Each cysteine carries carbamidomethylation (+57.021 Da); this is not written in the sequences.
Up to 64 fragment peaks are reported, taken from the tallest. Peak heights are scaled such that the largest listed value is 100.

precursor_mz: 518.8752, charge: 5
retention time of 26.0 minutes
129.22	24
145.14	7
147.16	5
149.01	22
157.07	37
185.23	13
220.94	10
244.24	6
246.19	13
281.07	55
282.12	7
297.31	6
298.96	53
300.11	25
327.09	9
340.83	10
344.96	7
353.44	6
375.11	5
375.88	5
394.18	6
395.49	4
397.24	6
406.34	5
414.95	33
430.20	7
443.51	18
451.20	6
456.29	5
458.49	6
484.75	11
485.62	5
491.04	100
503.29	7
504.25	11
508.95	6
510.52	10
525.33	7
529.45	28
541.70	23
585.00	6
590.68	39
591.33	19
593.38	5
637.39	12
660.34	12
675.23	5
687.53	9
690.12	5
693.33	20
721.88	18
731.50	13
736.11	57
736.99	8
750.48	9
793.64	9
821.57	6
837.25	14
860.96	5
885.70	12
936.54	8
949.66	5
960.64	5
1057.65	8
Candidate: ALDKPPAGAPSDPSTKPTKAGVEEAR (very high, 99%)
Formula: C111H184N32O39
Theoretical neutral mass: 2589.3398 Da
Matched intensity: 51%
Cleavages seen: 19 of 25
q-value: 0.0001
Observed mass: 2589.340 Da
Peak annotations: y(14)+++ 491.04; y(14)++ 736.11; y(17)+++ 590.68; a(2)+ or y(1)-H2O+ 157.07; y(10)++ or y(15)+++ 529.45; b(7)+ 693.33; y(22)+++ 721.88; y(16)++ 837.25; y(2)+ 246.19; y(7)+ 731.50; b(2)+ 185.23; y(6)+ 660.34; y(17)++ 885.70; y(4)+ 504.25; b(8)+ 750.48; y(13)++ 687.53; y(15)++ 793.64; y(10)+ 1057.65; b(11)++ 503.29; b(5)+ 525.33; y(8)++ 430.20; b(9)+ 821.57; b(8)++ 375.88; y(3)+ 375.11; y(11)++ 593.38; y(19)++ 949.66; y(9)+ 960.64

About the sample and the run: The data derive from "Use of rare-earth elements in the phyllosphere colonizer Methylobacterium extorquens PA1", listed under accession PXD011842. Taxonomy: Methylorubrum extorquens PA1. Sample details: strain: PA1; material: bacterial cells; setting: in planta (Arabidopsis thaliana phyllosphere). Proteolysis was carried out with trypsin. MS instrument: Orbitrap Fusion | fragmentation: HCD. Fragment m/z values are accurate only to about 0.5.